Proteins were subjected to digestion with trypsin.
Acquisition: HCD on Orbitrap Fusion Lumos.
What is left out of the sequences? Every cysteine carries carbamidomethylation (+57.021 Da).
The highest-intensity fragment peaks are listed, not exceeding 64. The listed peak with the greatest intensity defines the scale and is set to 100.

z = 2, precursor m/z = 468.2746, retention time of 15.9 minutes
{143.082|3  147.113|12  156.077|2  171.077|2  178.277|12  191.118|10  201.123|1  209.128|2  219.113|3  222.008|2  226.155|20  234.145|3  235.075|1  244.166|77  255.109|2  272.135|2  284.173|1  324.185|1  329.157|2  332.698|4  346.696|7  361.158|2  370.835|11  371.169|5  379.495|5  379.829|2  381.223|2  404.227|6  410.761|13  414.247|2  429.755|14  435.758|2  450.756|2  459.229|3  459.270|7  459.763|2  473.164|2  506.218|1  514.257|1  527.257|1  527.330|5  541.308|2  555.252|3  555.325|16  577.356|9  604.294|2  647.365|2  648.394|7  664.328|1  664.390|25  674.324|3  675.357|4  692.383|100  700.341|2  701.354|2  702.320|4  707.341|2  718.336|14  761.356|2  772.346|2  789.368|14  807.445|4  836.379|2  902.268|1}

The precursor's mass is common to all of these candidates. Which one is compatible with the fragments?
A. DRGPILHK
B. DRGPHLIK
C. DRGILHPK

Best fit: C

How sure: 99%
Identified fragments: 147.11 y1, 226.16 y2-H2O, 244.17 y2, 255.11 b2-NH3, 272.14 b2, 329.16 b3, 346.70 b6²⁺, 381.22 y3, 410.76 y7²⁺, 459.27 precursor-H2O²⁺, 459.76 precursor-NH3²⁺, 527.33 a5, 555.33 b5, 664.39 a6, 675.36 b6-NH3, 692.38 b6